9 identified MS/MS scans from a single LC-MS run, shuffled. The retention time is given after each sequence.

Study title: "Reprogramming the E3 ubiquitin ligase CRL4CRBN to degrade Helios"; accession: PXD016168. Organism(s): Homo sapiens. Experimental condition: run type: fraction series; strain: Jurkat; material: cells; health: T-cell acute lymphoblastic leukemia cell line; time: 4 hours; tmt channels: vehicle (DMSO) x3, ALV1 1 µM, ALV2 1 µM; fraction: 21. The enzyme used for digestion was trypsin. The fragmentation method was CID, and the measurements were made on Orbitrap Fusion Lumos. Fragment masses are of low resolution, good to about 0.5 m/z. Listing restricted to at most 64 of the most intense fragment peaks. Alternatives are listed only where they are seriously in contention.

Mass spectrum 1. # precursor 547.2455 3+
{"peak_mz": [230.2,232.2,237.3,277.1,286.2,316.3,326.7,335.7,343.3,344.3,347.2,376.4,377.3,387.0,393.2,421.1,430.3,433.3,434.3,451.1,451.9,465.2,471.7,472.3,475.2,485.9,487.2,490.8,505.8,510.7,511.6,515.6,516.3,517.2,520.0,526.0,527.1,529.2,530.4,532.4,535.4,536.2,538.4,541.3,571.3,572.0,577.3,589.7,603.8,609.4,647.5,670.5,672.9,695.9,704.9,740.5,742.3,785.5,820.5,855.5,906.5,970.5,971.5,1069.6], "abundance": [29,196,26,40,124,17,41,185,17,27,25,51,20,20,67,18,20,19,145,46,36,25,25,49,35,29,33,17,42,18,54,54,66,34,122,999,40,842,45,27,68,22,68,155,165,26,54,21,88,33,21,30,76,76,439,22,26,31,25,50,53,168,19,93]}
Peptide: [TMT6plex]-AEM[Oxidation]YDDVHSDGR
Estimated probability: 99%
Peak labels: 232.2 -> y2, 286.2 -> y5²⁺, 335.7 -> y6²⁺, 347.2 -> y3, 393.2 -> y7²⁺, 430.3 -> b2, 434.3 -> y4, 485.9 -> b6²⁺, 532.4 -> y9²⁺, 535.4 -> b7²⁺, 541.3 -> parent-H2O³⁺, 571.3 -> y5, 577.3 -> b3, 603.8 -> b8²⁺, 647.5 -> b9²⁺, 704.9 -> b10²⁺, 740.5 -> b4, 785.5 -> y7, 855.5 -> b5, 970.5 -> b6, 971.5 -> b6 isotope, 1069.6 -> b7
Recorded at 20.6 min

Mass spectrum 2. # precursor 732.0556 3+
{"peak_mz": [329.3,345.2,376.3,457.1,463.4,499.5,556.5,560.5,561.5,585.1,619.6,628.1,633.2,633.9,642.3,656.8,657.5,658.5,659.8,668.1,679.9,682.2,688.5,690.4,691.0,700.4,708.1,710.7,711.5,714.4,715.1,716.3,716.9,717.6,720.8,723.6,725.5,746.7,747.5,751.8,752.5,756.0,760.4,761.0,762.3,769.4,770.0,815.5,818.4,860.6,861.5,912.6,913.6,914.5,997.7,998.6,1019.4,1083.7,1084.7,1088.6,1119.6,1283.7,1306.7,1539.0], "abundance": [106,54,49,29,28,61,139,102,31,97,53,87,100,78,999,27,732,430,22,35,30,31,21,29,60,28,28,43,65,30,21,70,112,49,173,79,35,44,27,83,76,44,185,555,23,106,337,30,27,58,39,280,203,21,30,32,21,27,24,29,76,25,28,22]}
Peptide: [TMT6plex]-DLSISDHNGNPSAPPSK[TMT6plex]
Estimated probability: 99%
Peak labels: 329.3 -> y4²⁺, 345.2 -> b1, 376.3 -> y1, 463.4 -> y2, 499.5 -> b7²⁺, 556.5 -> b8²⁺, 560.5 -> y3, 561.5 -> y3 isotope, 585.1 -> b9²⁺, 633.2 -> b10-H2O²⁺, 642.3 -> b10²⁺, 657.5 -> y4, 668.1 -> y11²⁺, 690.4 -> b11²⁺, 711.5 -> y5-NH3, 815.5 -> y6, 860.6 -> b6, 861.5 -> b6 isotope, 912.6 -> y7, 913.6 -> y7 isotope, 997.7 -> b7, 1083.7 -> y9
Recorded at 50.1 min

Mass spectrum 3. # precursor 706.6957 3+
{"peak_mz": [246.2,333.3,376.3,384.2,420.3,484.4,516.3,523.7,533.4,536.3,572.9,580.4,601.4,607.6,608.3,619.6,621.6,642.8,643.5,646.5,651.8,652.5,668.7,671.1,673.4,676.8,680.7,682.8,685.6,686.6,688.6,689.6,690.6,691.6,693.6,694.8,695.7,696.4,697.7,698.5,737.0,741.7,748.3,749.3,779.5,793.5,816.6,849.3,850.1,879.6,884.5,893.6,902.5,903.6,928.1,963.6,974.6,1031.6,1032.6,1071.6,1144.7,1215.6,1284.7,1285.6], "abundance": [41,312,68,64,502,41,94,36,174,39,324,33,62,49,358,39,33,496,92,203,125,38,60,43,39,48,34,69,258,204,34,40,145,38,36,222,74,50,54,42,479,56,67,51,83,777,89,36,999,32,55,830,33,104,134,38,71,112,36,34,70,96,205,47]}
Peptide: [TMT6plex]-C[Carbamidomethyl]GPDGGEEIASIGILSSAR
Estimated probability: 99%
Peak labels: 246.2 -> y2, 333.3 -> y3, 420.3 -> y4, 516.3 -> a3 or y5-NH3, 533.4 -> y5, 572.9 -> b9²⁺, 608.3 -> b10²⁺, 642.8 -> b11-H2O²⁺, 646.5 -> y6, 651.8 -> b11²⁺, 673.4 -> y13²⁺, 737.0 -> b13²⁺, 793.5 -> b14²⁺, 816.6 -> y8, 850.1 -> b15²⁺, 893.6 -> b16²⁺, 902.5 -> b7, 903.6 -> y9, 928.1 -> b17-H2O²⁺, 963.6 -> b18-H2O²⁺, 974.6 -> y10, 1031.6 -> b8, 1032.6 -> b8 isotope, 1144.7 -> b9, 1215.6 -> b10, 1284.7 -> b11-H2O, 1285.6 -> b11-H2O isotope
Recorded at 139.9 min

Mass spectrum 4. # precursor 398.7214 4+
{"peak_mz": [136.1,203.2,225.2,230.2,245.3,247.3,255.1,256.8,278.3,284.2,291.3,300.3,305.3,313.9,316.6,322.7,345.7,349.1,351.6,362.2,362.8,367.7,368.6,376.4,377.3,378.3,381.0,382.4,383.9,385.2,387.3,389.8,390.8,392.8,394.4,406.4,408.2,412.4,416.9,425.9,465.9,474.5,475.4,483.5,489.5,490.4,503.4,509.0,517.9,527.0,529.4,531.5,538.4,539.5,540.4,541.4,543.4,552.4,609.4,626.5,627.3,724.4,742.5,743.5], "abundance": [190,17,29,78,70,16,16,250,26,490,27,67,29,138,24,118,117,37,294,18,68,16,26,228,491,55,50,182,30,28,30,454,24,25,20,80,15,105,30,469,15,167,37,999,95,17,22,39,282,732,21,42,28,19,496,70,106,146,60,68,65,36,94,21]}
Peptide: [TMT6plex]-FYSDSHHLK[TMT6plex]
Estimated probability: 99%
Peak labels: 136.1 -> immonium Y, 245.3 -> y2²⁺, 284.2 -> y5³⁺, 313.9 -> y3²⁺, 322.7 -> y6³⁺, 351.6 -> y7³⁺, 376.4 -> y1, 377.3 -> b1, 378.3 -> b1 isotope, 382.4 -> y4²⁺, 425.9 -> y5²⁺, 474.5 -> y6-H2O²⁺, 483.5 -> y6²⁺, 489.5 -> y2, 490.4 -> y2 isotope, 517.9 -> y7-H2O²⁺, 527.0 -> y7²⁺, 540.4 -> b2, 541.4 -> b2 isotope, 543.4 -> b7-H2O²⁺, 552.4 -> b7²⁺, 626.5 -> y3, 724.4 -> b4-H2O, 742.5 -> b4, 743.5 -> b4 isotope
Recorded at 35.7 min

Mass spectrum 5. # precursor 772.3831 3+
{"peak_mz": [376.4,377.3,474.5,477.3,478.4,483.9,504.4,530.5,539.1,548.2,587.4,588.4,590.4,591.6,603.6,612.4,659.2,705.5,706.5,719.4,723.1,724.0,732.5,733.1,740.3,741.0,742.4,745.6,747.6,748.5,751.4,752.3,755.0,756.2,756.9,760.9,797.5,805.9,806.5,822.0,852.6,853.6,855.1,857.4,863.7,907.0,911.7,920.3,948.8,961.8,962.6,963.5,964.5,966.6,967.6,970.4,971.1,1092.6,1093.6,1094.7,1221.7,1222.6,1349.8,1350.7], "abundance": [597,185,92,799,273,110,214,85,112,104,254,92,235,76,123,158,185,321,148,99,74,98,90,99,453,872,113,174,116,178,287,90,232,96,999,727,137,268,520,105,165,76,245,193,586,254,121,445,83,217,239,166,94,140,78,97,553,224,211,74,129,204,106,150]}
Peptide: [TMT6plex]-MIIC[Carbamidomethyl]SEEEQNM[Oxidation]DLTK[TMT6plex]
Estimated probability: 99%
Peak labels: 376.4 -> y1, 377.3 -> y1 isotope, 474.5 -> b2, 477.3 -> y2, 478.4 -> y2 isotope, 483.9 -> y6²⁺, 548.2 -> y7²⁺, 587.4 -> b3, 588.4 -> b3 isotope, 590.4 -> y3, 591.6 -> y3 isotope, 612.4 -> y8²⁺, 705.5 -> y4, 706.5 -> y4 isotope, 732.5 -> b10²⁺ or y10-H2O²⁺, 747.6 -> b4, 805.9 -> b11²⁺, 852.6 -> y5, 853.6 -> y5 isotope, 863.7 -> b12²⁺, 920.3 -> b13²⁺, 966.6 -> y6, 967.6 -> y6 isotope, 970.4 -> b14²⁺, 1092.6 -> b7, 1094.7 -> y7, 1221.7 -> b8, 1349.8 -> b9
Recorded at 105.2 min

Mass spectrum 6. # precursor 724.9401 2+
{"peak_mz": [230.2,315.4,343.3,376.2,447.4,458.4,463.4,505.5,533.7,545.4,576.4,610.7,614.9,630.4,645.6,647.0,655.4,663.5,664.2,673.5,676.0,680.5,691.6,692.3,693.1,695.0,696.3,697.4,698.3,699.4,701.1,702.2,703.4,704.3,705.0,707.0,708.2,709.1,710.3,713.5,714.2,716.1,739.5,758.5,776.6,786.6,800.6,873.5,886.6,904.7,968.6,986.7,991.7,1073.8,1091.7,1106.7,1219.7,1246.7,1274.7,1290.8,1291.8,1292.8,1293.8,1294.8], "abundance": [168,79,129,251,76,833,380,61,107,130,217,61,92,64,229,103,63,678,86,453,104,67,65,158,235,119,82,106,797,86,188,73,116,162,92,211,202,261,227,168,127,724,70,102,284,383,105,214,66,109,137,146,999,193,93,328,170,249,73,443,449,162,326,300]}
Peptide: [TMT6plex]-LDSQISLSK[TMT6plex]
Estimated probability: 99%
Peak labels: 315.4 -> a1, 343.3 -> b1, 376.2 -> y1, 458.4 -> b2, 463.4 -> y2, 545.4 -> b3, 576.4 -> y3, 655.4 -> b4-H2O, 663.5 -> y4, 673.5 -> b4, 716.1 -> parent-H2O²⁺, 776.6 -> y5, 786.6 -> b5, 873.5 -> b6, 886.6 -> y6-H2O, 904.7 -> y6, 968.6 -> b7-H2O, 986.7 -> b7, 991.7 -> y7, 1073.8 -> b8, 1106.7 -> y8
Recorded at 96.8 min

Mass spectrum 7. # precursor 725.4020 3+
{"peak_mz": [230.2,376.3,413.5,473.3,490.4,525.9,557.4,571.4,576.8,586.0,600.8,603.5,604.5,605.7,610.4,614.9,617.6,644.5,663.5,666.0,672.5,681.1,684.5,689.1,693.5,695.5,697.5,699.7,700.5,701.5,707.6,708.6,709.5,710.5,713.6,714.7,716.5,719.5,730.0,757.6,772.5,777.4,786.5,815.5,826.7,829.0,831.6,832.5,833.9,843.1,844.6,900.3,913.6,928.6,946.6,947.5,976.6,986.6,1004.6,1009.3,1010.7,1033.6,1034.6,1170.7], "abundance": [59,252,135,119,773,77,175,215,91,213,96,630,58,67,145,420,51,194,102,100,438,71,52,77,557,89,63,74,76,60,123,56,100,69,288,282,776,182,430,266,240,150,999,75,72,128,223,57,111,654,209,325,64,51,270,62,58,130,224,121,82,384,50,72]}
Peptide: [TMT6plex]-TISLLSC[Carbamidomethyl]HSDDLINK[TMT6plex]
Estimated probability: 99%
Peak labels: 376.3 -> y1, 473.3 -> y2-NH3 or y10³⁺, 490.4 -> y2, 571.4 -> b8²⁺, 586.0 -> y8²⁺, 603.5 -> y3, 604.5 -> y3 isotope, 614.9 -> b9²⁺, 644.5 -> b4, 663.5 -> b10-H2O²⁺, 666.0 -> y9²⁺, 672.5 -> b10²⁺, 700.5 -> y10-H2O²⁺, 709.5 -> y10²⁺, 716.5 -> y4, 719.5 -> parent-H2O³⁺, 730.0 -> b11²⁺, 757.6 -> b5, 777.4 -> b12-H2O²⁺, 786.5 -> b12²⁺, 831.6 -> y5, 832.5 -> y5 isotope, 833.9 -> b13-H2O²⁺, 843.1 -> b13²⁺, 844.6 -> b6, 900.3 -> b14²⁺, 913.6 -> y14-H2O²⁺, 928.6 -> y6-H2O, 946.6 -> y6, 947.5 -> y6 isotope, 986.6 -> b7-H2O, 1004.6 -> b7, 1033.6 -> y7, 1034.6 -> y7 isotope, 1170.7 -> y8
Recorded at 133.2 min

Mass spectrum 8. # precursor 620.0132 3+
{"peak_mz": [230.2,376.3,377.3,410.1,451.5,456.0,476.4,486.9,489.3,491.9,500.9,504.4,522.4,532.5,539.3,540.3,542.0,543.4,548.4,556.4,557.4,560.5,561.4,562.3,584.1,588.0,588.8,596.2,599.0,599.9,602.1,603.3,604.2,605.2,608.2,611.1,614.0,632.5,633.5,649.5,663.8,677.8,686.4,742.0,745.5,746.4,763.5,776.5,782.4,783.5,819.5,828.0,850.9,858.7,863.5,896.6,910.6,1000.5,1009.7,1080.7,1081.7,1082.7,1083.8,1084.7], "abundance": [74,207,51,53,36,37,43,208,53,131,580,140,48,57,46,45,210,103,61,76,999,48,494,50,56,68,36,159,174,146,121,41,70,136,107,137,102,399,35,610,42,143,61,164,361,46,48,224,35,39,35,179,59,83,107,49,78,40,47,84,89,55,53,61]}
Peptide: [TMT6plex]-WSGTDSHLLAGQK[TMT6plex]
Estimated probability: 99%
Peak labels: 376.3 -> y1, 377.3 -> y1 isotope, 491.9 -> b7-H2O²⁺, 500.9 -> b7²⁺, 504.4 -> y2, 542.0 -> y8²⁺, 543.4 -> y3-H2O, 557.4 -> b8²⁺, 560.5 -> b3, 561.4 -> y3, 562.3 -> y3 isotope, 605.2 -> b9-H2O²⁺, 632.5 -> y4, 633.5 -> y4 isotope, 649.5 -> b10²⁺, 677.8 -> b11²⁺, 742.0 -> b12²⁺, 745.5 -> y5, 746.4 -> y5 isotope, 776.5 -> b5, 858.7 -> y6, 863.5 -> b6, 1000.5 -> b7
Recorded at 76.1 min

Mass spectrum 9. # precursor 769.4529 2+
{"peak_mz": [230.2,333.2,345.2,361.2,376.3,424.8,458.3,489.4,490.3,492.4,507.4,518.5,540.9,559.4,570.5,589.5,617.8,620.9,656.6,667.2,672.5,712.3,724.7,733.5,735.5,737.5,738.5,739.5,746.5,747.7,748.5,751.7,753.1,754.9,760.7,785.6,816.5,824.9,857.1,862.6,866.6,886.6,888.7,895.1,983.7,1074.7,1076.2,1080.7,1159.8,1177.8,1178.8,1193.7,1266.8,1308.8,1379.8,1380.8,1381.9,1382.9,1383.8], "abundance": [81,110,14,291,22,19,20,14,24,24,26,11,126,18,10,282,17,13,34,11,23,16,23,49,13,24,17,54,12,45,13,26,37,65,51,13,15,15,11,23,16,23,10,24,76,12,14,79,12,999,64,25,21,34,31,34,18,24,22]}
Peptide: [TMT6plex]-MPPPTILSTVPR
Estimated probability: 99%
Peak labels: 333.2 -> a1, 361.2 -> b1, 492.4 -> y9²⁺, 540.9 -> y10²⁺, 559.4 -> y5, 589.5 -> y11²⁺, 672.5 -> y6, 760.7 -> parent-H2O²⁺, 886.6 -> y8, 983.7 -> y9, 1080.7 -> y10, 1177.8 -> y11, 1178.8 -> y11 isotope, 1266.8 -> b10
Recorded at 140.6 min